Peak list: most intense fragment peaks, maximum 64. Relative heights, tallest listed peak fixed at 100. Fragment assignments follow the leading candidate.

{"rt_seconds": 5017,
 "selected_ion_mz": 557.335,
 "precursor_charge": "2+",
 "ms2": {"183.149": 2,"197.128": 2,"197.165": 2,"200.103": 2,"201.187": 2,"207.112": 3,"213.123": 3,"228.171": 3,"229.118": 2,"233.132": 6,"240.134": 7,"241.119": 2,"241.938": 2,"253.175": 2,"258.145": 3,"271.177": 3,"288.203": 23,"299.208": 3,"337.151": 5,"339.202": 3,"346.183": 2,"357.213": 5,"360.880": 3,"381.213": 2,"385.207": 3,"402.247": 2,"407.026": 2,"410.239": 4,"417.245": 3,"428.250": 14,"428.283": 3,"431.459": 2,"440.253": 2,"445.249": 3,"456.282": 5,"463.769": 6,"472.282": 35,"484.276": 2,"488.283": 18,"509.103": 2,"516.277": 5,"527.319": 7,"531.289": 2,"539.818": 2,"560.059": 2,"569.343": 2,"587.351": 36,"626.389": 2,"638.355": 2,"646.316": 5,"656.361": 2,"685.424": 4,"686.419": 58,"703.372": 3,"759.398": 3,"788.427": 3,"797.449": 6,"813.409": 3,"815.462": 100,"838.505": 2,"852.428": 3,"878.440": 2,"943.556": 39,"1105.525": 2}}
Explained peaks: 288.203 = y2, 417.245 = y3, 488.283 = y4, 587.351 = y5, 686.419 = y6, 815.462 = y7, 943.556 = y8, 472.282 = y8++, 299.208 = b3, 428.250 = b4, 527.319 = b5, 626.389 = b6, 271.177 = y2-NH3, 569.343 = y5-H2O, 797.449 = y7-H2O, 463.769 = y8-NH3++, 410.239 = b4-H2O, 228.171 = internal VK, 229.118 = internal EV, 240.134 = internal KE-H2O, 258.145 = internal KE, 339.202 = internal VKE-H2O, 357.213 = internal VKE, 456.282 = internal VKEV
Best candidate: AVKEVVAELR
Confidence: very strong, 99%
Modifications: none
Explained intensity: 79%
Source protein: Chaperonin GroEL (groEL, Q8KF02)

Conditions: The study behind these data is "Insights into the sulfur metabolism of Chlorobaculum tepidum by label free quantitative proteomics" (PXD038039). The sample originates from Chlorobaculum tepidum TLS. The sample: material: whole cell lysate; time: 40 hours post incubation. Protein digestion was performed with trypsin. Fragmentation mode: HCD.